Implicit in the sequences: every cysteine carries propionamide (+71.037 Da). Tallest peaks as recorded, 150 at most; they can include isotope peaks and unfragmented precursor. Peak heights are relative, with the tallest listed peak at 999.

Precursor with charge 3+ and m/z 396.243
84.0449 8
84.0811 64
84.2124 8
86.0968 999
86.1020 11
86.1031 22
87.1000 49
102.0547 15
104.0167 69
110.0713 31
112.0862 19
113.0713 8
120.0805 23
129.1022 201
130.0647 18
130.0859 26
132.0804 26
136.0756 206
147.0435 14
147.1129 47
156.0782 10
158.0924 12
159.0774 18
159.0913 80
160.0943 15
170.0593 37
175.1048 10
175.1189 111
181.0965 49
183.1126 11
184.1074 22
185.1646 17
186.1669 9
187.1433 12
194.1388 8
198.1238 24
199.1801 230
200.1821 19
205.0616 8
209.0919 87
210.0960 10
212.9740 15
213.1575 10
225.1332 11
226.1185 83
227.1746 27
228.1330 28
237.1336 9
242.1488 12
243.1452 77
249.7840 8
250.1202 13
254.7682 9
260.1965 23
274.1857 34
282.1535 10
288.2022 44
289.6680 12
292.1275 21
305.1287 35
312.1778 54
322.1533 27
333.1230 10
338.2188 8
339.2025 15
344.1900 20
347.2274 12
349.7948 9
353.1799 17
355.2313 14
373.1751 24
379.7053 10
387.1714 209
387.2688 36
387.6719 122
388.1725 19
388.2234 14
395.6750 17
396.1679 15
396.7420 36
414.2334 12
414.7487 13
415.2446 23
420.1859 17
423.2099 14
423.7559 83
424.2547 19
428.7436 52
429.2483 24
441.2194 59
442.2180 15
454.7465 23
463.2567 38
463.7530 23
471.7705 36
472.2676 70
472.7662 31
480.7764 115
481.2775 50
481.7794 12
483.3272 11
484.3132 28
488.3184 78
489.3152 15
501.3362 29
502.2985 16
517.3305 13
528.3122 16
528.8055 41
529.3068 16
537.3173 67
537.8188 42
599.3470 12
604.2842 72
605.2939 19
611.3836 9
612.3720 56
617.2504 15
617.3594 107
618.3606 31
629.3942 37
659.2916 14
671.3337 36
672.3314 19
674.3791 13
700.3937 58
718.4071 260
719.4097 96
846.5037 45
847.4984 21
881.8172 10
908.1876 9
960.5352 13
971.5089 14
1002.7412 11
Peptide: IINKTETLVR
Chance of being right: 99%
Other candidates: -
Modifications: none | Calculated monoisotopic mass: 1185.7081 Da | Bond coverage: 9 of 9 | Protein: Phosphoserine aminotransferase (PSAT1, A0A3S5ZPF7) | Location: 120-129 | Species: Bos taurus | Neutral mass: 1185.707 Da | Residues the ladder does not order: none
Explained peaks:
mz,ion
175.1189,y1
274.1857,y2
387.2688,y3
194.1388,y3 2+
488.3184,y4
617.3594,y5
718.4071,y6
846.5037,y7
423.7559,y7 2+
960.5352,y8
480.7764,y8 2+
537.3173,y9 2+
227.1746,b2
158.0924,y1-NH3
599.3470,y5-H2O
700.3937,y6-H2O
414.7487,y7-H2O 2+
415.2446,y7-NH3 2+
471.7705,y8-H2O 2+
472.2676,y8-NH3 2+
528.3122,y9-H2O 2+
528.8055,y9-NH3 2+
199.1801,a2
185.1646,internal LV-CO
213.1575,internal LV
228.1330,internal IN
243.1452,internal NK
344.1900,internal NKT
84.0449,immonium E-H2O
84.0811,immonium K-NH3
86.0968,immonium L/I
102.0547,immonium E
112.0862,immonium R-NH3
87.1000,immonium L/I 13C
200.1821,a2 13C
424.2547,y7 2+ 13C
472.7662,y8-NH3 2+ 13C
481.2775,y8 2+ 13C
481.7794,y8 2+ 13C2
529.3068,y9-NH3 2+ 13C
537.8188,y9 2+ 13C
618.3606,y5 13C
719.4097,y6 13C

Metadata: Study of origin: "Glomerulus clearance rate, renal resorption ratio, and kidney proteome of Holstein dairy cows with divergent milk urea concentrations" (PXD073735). This one is from Bos taurus. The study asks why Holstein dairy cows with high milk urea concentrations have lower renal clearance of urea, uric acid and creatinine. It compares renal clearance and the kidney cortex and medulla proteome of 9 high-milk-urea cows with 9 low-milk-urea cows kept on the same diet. Conditions of this sample: strain: German Holstein; material: kidney cortex and medulla; medium: total mixed ration, 15% crude protein. The digestion used trypsin. MS instrument: Q Exactive HF.